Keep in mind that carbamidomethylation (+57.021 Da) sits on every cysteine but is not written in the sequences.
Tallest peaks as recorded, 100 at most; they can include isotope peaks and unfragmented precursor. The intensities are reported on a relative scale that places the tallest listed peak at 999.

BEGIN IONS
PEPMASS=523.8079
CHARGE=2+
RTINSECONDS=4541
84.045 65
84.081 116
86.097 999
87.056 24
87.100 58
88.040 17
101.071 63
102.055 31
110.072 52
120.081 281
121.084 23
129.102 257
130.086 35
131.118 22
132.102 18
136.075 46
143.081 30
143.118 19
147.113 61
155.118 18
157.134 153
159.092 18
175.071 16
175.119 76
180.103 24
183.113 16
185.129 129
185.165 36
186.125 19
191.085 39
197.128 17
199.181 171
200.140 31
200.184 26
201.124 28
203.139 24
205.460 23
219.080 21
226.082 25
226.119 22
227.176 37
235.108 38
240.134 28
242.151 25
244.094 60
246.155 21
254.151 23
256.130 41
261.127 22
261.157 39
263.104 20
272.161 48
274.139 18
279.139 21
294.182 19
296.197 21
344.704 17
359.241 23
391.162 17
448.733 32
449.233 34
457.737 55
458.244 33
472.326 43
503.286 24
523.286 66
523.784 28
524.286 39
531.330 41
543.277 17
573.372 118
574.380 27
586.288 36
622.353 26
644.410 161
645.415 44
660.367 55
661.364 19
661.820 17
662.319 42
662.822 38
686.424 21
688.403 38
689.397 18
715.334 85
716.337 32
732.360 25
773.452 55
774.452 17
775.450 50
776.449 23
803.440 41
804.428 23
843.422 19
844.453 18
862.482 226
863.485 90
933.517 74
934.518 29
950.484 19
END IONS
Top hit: LASMATLLAR 99%
Modified residues: none | Molecular formula: C45H83N13O13S | Calculated monoisotopic mass: 1045.5954 Da | Precursor mass error: +5.6 ppm | Intensity explained: 49% | Protein's organism: Homo sapiens | Observed mass: 1045.601 Da
Fragment matches: 86.097 imm. L/I | 87.100 imm. L/I M+1 | 157.134 a2 | 175.119 y1 | 185.129 b2 | 191.085 int SM-CO | 199.181 int LL-CO | 200.184 int LL-CO M+1 | 219.080 int SM | 227.176 int LL | 246.155 y2 | 254.151 b3-H2O | 272.161 b3 | 359.241 y3 | 391.162 int SMAT | 472.326 y4 | 573.372 y5 | 574.380 y5 M+1 | 644.410 y6 | 645.415 y6 M+1 | 775.450 y7 | 776.449 y7 M+1 | 862.482 y8 | 863.485 y8 M+1 | 933.517 y9 | 934.518 y9 M+1

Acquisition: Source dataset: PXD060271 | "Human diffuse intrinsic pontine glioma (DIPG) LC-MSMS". The specimen is from Homo sapiens. Experimental condition: material: cells; extract: anti-Flag immunoprecipitation. The proteins were cleaved with trypsin. The peptide ions were fragmented by HCD; the mass spectrometer was Q Exactive HF.